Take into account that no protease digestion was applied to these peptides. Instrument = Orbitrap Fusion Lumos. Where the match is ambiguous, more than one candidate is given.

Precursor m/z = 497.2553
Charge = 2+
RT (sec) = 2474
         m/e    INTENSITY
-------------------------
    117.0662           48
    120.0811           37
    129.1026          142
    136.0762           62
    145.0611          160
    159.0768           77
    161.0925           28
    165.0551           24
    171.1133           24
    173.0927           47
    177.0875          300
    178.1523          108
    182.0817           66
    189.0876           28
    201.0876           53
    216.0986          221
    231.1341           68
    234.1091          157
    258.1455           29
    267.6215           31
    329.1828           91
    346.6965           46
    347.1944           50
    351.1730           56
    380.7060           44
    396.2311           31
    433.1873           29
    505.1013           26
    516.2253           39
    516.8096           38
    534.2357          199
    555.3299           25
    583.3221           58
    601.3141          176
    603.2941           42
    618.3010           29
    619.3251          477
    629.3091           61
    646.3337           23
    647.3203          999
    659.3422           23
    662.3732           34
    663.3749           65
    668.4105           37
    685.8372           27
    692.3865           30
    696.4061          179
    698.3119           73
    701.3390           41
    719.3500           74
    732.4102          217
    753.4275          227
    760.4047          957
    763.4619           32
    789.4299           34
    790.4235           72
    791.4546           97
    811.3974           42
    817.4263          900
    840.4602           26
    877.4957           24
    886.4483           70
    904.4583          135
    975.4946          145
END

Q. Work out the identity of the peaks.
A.
- 117.0662: internal GS-CO
- 145.0611: internal GS
- 159.0768: y2-H2O+
- 171.1133: internal LG
- 177.0875: y2+
- 216.0986: y3-H2O+
- 234.1091: y3+
- 258.1455: internal LGS
- 267.6215: b4++
- 329.1828: y4-H2O+
- 347.1944: y4+
- 380.7060: b6++
- 433.1873: b3+
- 516.2253: b4-H2O+
- 534.2357: b4+
- 583.3221: b5-CH4SO+
- 619.3251: a5+
- 629.3091: b5-H2O+
- 647.3203: b5+
- 696.4061: b6-CH4SO+
- 732.4102: a6+
- 753.4275: b7-CH4SO+
- 760.4047: b6+
- 789.4299: a7+
- 817.4263: b7+
- 840.4602: b8-CH4SO+
- 886.4483: b8-H2O+
- 904.4583: b8+

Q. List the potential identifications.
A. REM(+15.99)TILGSA [firm]

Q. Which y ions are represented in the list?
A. y2, y3 and y4.

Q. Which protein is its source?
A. Heat shock 70 kDa protein 13 (HSPA13, P48723), residues 3 to 11.